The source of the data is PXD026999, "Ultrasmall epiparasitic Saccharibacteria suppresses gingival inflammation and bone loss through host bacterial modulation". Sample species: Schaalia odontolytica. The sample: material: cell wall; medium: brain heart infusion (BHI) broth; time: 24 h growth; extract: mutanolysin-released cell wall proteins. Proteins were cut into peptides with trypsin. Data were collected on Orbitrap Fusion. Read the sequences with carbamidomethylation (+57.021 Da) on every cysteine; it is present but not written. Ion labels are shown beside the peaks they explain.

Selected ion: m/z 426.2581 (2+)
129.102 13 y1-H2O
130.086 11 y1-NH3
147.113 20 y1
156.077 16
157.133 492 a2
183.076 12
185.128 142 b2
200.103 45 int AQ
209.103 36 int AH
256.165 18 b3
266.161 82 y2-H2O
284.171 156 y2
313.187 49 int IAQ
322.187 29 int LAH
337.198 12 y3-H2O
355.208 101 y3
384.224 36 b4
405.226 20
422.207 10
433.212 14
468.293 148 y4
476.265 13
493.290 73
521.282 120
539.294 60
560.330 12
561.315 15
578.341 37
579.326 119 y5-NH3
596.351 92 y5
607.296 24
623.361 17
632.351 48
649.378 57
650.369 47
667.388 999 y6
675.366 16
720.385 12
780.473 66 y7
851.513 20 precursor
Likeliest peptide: AIAQLAHK [0.99]
Modifications: none
Mass error: -1.0 ppm
Backbone bonds with an ion: 7 of 7
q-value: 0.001